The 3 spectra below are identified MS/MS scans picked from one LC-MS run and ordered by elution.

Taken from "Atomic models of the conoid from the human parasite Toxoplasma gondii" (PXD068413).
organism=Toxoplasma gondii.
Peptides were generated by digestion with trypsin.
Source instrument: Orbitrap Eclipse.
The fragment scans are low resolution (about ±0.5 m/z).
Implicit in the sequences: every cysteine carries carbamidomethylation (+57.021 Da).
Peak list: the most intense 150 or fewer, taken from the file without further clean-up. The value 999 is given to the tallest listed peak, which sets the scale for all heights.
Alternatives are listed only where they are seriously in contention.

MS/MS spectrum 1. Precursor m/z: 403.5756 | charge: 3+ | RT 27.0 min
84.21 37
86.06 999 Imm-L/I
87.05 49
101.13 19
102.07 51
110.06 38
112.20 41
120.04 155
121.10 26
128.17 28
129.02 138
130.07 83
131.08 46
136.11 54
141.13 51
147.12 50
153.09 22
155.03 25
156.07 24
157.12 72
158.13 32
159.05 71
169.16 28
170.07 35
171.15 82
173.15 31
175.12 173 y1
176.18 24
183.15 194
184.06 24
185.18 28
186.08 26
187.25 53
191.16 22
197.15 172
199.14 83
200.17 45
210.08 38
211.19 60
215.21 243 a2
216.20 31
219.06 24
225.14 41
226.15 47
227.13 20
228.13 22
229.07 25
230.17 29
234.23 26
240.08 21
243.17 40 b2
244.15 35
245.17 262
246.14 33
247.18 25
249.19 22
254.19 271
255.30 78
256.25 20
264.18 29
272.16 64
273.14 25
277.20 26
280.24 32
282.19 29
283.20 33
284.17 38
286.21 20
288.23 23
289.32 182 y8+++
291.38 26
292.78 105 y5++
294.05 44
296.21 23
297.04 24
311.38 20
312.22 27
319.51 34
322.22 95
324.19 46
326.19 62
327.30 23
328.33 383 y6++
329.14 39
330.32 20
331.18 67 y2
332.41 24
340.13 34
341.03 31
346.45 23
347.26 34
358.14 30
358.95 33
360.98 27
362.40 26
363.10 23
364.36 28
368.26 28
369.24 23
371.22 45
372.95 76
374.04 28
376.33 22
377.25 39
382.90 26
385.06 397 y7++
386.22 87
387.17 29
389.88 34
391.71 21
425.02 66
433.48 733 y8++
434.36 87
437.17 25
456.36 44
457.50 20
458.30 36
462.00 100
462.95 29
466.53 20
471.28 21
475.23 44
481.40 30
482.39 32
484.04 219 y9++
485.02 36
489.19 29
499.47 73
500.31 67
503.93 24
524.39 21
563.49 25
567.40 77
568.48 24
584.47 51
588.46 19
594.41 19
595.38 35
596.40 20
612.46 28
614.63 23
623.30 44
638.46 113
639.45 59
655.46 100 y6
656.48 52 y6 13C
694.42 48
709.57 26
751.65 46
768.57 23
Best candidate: EITPIAGPVRR (firm)
Modified residues: none
Precursor mass error: +1.0 ppm
Bonds covered: 7 of 10
Precursor neutral mass: 1207.705 Da

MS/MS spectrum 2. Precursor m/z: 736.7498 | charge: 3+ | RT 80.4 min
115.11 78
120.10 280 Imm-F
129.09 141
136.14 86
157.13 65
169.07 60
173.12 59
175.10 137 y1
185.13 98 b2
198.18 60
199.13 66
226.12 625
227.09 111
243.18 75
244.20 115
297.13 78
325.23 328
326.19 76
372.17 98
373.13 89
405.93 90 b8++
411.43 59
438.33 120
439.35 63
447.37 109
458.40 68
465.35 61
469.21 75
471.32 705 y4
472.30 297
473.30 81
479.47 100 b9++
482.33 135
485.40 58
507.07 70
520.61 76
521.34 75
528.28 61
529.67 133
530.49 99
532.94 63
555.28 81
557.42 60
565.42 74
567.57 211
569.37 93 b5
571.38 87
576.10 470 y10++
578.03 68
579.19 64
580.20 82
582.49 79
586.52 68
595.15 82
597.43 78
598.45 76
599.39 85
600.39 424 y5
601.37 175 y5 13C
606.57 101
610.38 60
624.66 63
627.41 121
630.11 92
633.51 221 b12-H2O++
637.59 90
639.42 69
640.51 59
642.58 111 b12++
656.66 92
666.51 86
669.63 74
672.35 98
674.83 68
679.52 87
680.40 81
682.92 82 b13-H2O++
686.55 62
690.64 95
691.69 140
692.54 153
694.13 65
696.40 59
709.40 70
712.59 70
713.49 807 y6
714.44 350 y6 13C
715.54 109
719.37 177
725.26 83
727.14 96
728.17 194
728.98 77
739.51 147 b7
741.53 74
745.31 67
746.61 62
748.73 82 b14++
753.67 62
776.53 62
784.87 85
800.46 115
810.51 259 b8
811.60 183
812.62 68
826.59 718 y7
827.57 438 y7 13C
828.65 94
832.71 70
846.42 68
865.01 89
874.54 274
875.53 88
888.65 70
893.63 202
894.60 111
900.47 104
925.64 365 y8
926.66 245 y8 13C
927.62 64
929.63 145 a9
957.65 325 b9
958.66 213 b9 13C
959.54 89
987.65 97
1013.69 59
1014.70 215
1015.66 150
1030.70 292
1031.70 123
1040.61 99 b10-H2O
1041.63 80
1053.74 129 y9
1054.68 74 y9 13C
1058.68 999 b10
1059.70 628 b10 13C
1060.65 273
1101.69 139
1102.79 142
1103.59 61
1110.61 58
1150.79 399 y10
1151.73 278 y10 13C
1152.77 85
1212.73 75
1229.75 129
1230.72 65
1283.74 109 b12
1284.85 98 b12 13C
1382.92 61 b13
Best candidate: ALMRPVAAFTPQVLIEPAQR (firm)
Modified residues: none
Precursor mass error: +1.2 ppm
Bonds covered: 13 of 19
Precursor neutral mass: 2207.228 Da

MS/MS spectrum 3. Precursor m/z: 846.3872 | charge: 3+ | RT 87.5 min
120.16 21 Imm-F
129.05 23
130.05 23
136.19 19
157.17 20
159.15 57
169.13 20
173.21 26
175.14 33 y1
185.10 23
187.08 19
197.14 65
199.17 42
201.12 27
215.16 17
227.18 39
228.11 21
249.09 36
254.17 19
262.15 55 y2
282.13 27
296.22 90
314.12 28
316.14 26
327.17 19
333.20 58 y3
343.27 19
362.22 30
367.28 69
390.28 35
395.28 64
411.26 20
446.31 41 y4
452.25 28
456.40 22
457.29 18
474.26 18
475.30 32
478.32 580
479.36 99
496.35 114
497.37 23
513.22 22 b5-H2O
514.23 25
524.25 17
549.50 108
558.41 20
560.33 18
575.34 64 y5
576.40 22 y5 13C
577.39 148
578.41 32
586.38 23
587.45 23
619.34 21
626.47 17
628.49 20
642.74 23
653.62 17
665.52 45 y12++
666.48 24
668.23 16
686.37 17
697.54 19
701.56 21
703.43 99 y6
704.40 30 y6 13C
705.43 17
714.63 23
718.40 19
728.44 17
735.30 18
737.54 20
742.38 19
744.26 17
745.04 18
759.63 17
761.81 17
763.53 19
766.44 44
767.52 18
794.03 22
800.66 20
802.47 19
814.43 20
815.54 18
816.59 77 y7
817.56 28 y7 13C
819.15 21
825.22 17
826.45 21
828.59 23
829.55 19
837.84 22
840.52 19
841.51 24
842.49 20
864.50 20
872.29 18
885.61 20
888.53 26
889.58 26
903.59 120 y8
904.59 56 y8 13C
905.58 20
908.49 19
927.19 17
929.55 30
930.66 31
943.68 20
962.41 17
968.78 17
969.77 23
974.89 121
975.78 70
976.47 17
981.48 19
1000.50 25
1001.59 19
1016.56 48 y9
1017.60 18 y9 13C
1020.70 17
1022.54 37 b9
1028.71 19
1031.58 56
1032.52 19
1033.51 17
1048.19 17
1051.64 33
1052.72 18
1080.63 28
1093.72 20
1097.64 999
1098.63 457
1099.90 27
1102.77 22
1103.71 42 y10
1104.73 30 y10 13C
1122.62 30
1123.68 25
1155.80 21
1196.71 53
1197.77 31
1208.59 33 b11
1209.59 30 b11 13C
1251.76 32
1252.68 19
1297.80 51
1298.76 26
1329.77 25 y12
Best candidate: GTWEGDNFDADPESLSLQEIASR (good)
Modified residues: none
Precursor mass error: +1.7 ppm
Bonds covered: 12 of 22
Precursor neutral mass: 2536.140 Da